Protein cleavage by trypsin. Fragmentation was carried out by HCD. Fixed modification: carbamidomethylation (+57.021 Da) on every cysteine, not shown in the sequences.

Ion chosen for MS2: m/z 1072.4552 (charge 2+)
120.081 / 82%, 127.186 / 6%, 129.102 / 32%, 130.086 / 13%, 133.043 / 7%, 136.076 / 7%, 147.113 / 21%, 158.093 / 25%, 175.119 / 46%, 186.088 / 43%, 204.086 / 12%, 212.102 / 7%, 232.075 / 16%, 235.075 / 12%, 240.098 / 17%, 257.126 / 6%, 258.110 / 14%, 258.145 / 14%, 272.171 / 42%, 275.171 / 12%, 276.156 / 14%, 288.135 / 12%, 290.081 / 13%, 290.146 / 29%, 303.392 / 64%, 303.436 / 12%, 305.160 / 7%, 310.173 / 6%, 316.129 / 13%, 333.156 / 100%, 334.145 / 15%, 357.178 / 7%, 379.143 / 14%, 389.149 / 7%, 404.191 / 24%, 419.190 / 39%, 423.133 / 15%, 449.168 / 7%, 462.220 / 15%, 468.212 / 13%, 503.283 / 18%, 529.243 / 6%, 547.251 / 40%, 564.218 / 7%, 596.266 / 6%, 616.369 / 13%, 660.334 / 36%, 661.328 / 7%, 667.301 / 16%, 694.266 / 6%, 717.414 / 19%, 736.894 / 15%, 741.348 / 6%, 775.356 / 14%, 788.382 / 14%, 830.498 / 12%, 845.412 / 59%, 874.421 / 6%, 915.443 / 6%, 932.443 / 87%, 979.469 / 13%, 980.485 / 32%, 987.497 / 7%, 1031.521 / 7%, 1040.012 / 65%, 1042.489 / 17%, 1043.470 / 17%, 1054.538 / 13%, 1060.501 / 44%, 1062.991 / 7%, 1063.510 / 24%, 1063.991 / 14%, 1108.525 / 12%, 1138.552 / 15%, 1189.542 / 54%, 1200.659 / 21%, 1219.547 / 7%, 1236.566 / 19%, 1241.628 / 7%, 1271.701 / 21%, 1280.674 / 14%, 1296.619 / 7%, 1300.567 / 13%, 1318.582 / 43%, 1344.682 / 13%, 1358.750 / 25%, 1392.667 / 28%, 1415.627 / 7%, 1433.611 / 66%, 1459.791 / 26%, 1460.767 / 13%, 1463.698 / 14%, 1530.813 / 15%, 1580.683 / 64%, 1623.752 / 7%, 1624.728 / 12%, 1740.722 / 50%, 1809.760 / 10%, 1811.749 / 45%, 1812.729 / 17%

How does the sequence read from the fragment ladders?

The neutral mass of the precursor (m/z 1072.4552, 2+) is 2142.896 Da.

Reading the y ions from the C-terminus, with water plus a proton (19.018) as the start:
y1 175.119: +156.101 = R
y2 290.146: +115.027 = D
y3 419.190: +129.044 = E
y4 547.251: +128.061 = Q
y5 660.334: +113.083 = L/I
y6 788.382: +128.048 = Q
y7 845.412: +57.030 = G
y8 932.443: +87.031 = S
y9 1060.501: +128.058 = Q
y10 1189.542: +129.041 = E
y11 1318.582: +129.040 = E
y12 1433.611: +115.029 = D
y13 1580.683: +147.072 = F
y14 1740.722: +160.039 = C(+57.02)
y15 1811.749: +71.027 = A
From the last y ion up to MH+: 332.15 = unidentified residues

b series, N-terminal residue first, counted from a proton (1.007):
b2 186.088: +185.081 = a gap, perhaps A + N, or G + Q
b3 333.156: +147.068 = F
b4 404.191: +71.035 = A
b5 564.218: +160.027 = C(+57.02)

Putting the steps together: <185.081>FACFDEEQSGQLQEDR. This is not a full sequence. Any L could be I.

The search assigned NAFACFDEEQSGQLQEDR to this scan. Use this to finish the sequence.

NA accounts for the 185.081 gap (calc. 185.080).
Calculated mass 2142.891 Da; observed 2142.896 Da.

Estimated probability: 0.99
Identified fragments: 120.08 is immonium F; 133.04 is immonium C(cam); 158.09 is a(2); 175.12 is y(1); 186.09 is b(2); 232.08 is internal-AC; 240.10 is internal-EQ-18; 258.11 is internal-EQ; 290.15 is y(2); 305.16 is a(3); 316.13 is b(3)-17; 333.16 is b(3); 379.14 is internal-FAC; 404.19 is b(4); 419.19 is y(3); 423.13 is internal-CFD; 529.24 is y(4)-18; 547.25 is y(4); 564.22 is b(5); 660.33 is y(5); 694.27 is b(6)-17; 788.38 is y(6); 845.41 is y(7); 932.44 is y(8); 1042.49 is y(9)-18; 1043.47 is y(9)-17; 1060.50 is y(9); 1189.54 is y(10); 1300.57 is y(11)-18; 1318.58 is y(11); 1433.61 is y(12); 1580.68 is y(13); 1740.72 is y(14); 1811.75 is y(15)